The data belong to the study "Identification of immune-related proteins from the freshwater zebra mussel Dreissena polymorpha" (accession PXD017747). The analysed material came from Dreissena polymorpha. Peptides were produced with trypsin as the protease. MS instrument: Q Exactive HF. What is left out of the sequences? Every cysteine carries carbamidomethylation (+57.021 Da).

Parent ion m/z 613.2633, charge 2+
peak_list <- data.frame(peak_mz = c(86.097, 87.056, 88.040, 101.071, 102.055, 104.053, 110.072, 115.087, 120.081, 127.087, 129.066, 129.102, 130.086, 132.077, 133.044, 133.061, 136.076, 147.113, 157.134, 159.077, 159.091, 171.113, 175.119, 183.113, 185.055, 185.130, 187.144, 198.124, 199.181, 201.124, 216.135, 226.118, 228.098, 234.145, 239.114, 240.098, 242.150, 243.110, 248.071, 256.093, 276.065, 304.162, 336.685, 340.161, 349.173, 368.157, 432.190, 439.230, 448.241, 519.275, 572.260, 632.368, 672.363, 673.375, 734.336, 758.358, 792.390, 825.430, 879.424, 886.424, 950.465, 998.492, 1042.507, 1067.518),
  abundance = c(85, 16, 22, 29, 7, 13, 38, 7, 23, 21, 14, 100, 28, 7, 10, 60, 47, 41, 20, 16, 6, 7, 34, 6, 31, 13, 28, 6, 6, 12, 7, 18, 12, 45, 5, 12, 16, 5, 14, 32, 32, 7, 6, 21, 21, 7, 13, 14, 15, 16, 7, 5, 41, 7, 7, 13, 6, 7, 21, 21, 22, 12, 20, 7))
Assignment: DCASCLAVDSK
How sure: secure
Also possible: none
Modified residues: only the fixed ones; Elemental formula: C47H80N14O20S2; Calculated monoisotopic mass: 1224.5115 Da; Mass error: +0.5 ppm; Intensity explained: 40%; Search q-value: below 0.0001; Protein match: Vacuolar protein sorting-associated protein 41 homolog (DPMN_060078, A0A9D4C4Y4); Species: Dreissena polymorpha; Measured neutral mass: 1224.512 Da; Order not shown by the fragments: D1-C2
Peak identities: 86.097 -> immonium L/I; 88.040 -> a(1); 129.102 -> y(1)-H2O; 130.086 -> y(1)-NH3; 133.044 -> immonium C(cam); 147.113 -> y(1); 216.135 -> y(2)-H2O; 234.145 -> y(2); 248.071 -> a(2); 276.065 -> b(2); 349.173 -> y(3); 432.190 -> int(ASCL); 448.241 -> y(4); 519.275 -> y(5); 632.368 -> y(6); 792.390 -> y(7); 879.424 -> y(8); 950.465 -> y(9)